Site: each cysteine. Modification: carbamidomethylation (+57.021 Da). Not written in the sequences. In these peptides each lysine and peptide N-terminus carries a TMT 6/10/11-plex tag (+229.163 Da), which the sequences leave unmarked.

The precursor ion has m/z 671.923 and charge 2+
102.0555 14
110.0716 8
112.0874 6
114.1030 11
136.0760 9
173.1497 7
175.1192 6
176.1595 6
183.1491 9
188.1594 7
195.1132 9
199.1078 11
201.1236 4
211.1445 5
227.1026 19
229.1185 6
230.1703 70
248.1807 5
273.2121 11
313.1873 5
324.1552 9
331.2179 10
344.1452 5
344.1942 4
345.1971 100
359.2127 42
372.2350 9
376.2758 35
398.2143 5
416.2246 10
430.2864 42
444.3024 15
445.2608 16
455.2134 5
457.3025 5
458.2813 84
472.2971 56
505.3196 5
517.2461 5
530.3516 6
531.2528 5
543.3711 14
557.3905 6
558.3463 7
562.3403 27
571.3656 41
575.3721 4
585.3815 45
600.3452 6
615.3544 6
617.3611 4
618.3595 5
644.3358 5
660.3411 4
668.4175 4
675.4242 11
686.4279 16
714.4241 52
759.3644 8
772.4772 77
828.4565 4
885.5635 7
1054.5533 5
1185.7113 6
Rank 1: DIIPLGEK
Confidence: confident, 99%
Runners-up: none
Modified residues: only the fixed ones | Chemical formula: C56[13C]8H109N11[15N]2O17 | Calculated mass: 1341.8273 Da | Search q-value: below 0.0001 | From protein: Spectrin alpha chain, erythrocytic 1 (Spta1, P08032) | Taxon: Mus musculus | Neutral mass: 1341.831 Da | Order taken from the database: none
Fragment annotation:
| m/z | ion |
|---|---|
| 102.0555 | Imm-E |
| 183.1491 | internal IP-CO |
| 211.1445 | internal IP |
| 230.1703 | cleaved tag |
| 345.1971 | b1 |
| 376.2758 | y1 |
| 430.2864 | a2 |
| 458.2813 | b2 |
| 505.3196 | y2 |
| 543.3711 | a3 |
| 562.3403 | y3 |
| 571.3656 | b3 |
| 668.4175 | b4 |
| 675.4242 | y4 |
| 772.4772 | y5 |
| 885.5635 | y6 |

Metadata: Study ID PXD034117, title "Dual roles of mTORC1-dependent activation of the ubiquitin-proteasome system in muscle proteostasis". Origin (species): Mus musculus. Sample conditions: material: skeletal muscle. The enzyme used for digestion was trypsin. These spectra were measured on Q Exactive HF.